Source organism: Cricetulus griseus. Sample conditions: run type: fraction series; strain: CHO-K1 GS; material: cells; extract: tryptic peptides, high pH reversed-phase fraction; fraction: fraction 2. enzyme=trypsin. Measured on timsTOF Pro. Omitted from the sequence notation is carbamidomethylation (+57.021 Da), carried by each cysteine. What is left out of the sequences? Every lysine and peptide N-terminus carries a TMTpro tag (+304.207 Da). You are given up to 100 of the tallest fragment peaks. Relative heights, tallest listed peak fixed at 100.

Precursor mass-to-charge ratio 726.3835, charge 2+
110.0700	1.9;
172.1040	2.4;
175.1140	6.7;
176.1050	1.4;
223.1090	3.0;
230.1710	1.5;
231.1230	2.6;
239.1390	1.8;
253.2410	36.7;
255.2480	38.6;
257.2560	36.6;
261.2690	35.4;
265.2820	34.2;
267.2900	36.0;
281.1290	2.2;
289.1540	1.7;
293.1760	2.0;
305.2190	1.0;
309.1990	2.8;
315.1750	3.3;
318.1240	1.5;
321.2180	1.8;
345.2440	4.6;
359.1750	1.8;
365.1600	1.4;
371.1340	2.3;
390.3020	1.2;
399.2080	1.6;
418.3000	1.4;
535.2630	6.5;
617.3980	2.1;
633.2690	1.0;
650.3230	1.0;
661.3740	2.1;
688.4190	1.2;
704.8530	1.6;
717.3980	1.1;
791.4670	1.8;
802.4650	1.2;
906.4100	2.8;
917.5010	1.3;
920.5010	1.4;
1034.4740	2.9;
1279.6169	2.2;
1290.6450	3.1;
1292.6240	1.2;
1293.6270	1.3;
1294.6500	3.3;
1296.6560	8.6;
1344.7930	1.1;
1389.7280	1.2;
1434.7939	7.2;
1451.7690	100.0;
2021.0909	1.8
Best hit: LQAANDSICR (prob. 0.90)
Modified residues: only the fixed ones | Molecular formula: C53[13C]7H103N17[15N]2O20S | Calculated monoisotopic mass: 1450.7523 Da | From protein: Biogenesis of lysosome-related organelles complex 1 subunit 5 (Bloc1s5, G3HD99) | Residues: 111-120 | Order taken from the database: S7-R10
Peak identities: {"y2-NH3": 318.1240, "a1": 390.3020, "b1": 418.3000, "y4": 535.2630, "b3": 617.3980, "y5-NH3": 633.2690, "b4": 688.4190, "b5": 802.4650, "y8": 906.4100, "b6": 917.5010, "y9": 1034.4740, "p": 1451.7690}